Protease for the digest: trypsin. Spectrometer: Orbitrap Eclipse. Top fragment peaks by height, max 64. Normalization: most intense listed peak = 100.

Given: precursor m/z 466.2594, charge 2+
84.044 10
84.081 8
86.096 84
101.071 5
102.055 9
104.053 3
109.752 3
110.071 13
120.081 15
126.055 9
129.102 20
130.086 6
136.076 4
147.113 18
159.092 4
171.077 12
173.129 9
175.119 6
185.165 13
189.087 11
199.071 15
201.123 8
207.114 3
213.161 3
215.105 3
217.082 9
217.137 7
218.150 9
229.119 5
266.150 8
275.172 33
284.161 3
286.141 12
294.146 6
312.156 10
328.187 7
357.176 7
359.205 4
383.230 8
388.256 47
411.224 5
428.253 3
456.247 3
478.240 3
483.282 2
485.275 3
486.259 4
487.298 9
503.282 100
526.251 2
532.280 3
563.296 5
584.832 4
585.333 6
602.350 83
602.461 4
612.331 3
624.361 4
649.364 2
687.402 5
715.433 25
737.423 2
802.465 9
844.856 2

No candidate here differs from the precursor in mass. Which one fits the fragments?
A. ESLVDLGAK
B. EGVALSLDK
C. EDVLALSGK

A; ESLVDLGAK.

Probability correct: 99%
Fragment matches: 503.282: y(5), 86.096: immonium L/I, 602.350: y(6), 388.256: y(4), 275.172: y(3), 715.433: y(7), 129.102: y(1)-H2O, 147.113: y(1), 199.071: b(2)-H2O, 185.165: LV-CO internal, 286.141: DLG internal, 189.087: a(2), 312.156: b(3)-H2O, 84.044: immonium E-H2O, 218.150: y(2), 802.465: y(8), 102.055: a(1), 217.082: b(2), 84.081: immonium K-NH3, 201.123: y(2)-NH3, 357.176: DLGA internal, 328.187: LVD internal, 130.086: y(1)-NH3, 411.224: b(4)-H2O, 229.119: DL internal, 486.259: y(5)-NH3, 485.275: y(5)-H2O, 213.161: LV internal, 215.105: VD internal, 526.251: b(5)-H2O